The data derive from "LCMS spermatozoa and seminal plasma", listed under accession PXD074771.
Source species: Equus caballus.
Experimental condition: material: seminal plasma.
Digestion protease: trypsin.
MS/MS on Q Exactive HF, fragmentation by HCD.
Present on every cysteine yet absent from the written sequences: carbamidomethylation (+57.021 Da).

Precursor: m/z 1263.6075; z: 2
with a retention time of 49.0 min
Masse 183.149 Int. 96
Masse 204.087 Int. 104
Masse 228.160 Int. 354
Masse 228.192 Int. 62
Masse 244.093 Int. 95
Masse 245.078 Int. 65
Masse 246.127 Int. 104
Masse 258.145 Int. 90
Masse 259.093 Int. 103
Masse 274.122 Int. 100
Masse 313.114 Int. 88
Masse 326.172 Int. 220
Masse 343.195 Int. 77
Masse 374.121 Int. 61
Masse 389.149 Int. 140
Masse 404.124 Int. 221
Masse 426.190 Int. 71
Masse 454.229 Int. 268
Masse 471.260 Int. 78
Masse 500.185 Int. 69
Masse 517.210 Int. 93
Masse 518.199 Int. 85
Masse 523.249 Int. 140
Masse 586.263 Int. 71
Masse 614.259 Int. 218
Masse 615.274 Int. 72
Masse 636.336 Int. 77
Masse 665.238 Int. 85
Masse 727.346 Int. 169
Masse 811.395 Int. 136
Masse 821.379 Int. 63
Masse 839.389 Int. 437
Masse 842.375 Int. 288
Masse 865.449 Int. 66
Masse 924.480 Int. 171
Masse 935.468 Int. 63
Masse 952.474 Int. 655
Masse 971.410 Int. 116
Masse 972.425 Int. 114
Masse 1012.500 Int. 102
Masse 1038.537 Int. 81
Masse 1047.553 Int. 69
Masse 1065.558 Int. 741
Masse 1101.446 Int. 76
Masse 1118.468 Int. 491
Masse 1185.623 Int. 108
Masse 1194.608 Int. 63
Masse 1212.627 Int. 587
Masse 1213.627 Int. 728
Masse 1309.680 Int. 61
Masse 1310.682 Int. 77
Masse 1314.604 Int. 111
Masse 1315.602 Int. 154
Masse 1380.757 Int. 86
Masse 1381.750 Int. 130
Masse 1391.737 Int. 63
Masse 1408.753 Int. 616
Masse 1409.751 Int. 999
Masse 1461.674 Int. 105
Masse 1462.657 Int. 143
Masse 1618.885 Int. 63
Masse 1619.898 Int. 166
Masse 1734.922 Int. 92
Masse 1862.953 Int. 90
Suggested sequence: SLGLTDDHIIFPVPIDQCIDEE
Confidence: 0.90
Lower-ranked matches: -
Modified residues: only the fixed ones | Calculated mass: 2525.1996 Da | Error: +0.3 ppm | Intensity explained: 68% | Bonds covered: 8 of 21 | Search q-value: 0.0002 | Taxon: Equus caballus
Fragment ions:
* 1118.468 = y9
* 258.145 = b3
* 839.389 = b8
* 952.474 = b9
* 1065.558 = b10
* 1212.627 = b11
* 1309.680 = b12
* 1408.753 = b13
* 1618.885 = b15
* 259.093 = y2-18
* 374.121 = y3-18
* 1101.446 = y9-17
* 821.379 = b8-18
* 1047.553 = b10-18
* 1194.608 = b11-18
* 811.395 = a8
* 924.480 = a9
* 1380.757 = a13
* 326.172 = internal PID
* 389.149 = internal CID
* 404.124 = internal DQC
* 454.229 = internal PIDQ
* 517.210 = internal IDQC
* 614.259 = internal PIDQC
* 727.346 = internal PIDQCI
* 1213.627 = b11 13C
* 1310.682 = b12 13C
* 1381.750 = a13 13C
* 1409.751 = b13 13C